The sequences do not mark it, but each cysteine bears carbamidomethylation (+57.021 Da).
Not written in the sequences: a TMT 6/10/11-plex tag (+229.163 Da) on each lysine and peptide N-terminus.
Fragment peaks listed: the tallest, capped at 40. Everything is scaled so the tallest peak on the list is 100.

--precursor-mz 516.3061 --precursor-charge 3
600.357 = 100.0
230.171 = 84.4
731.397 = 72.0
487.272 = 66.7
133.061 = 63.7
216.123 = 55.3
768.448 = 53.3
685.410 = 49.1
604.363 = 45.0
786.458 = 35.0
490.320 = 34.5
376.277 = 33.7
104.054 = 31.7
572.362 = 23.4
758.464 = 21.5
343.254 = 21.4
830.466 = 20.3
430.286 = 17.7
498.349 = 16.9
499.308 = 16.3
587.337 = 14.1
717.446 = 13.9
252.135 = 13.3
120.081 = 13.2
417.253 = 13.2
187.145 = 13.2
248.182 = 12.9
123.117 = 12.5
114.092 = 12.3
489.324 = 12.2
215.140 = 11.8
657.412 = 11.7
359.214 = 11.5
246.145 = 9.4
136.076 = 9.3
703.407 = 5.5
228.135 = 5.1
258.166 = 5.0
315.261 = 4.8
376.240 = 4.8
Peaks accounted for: b3 at 600.357, cleaved tag at 230.171, b4 at 731.397, b2 at 487.272, y3 at 604.363, y2 at 490.320, y1 at 376.277, imm M at 104.054, a3 at 572.362, b5 at 830.466, y3-NH3 at 587.337, y4 at 717.446, b1 at 359.214, a4 at 703.407, int LN at 228.135
Candidate peptides:
- EQIMVLNNK - high, 99%
Chemical formula: C62[13C]8H121N15[15N]2O19S; Theoretical neutral mass: 1545.8954 Da; Intensity explained: 52%; Bonds covered: 8 of 8; Order not shown by the fragments: none

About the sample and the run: Digestion protease: trypsin. Measurements were performed with Q Exactive HF as the instrument.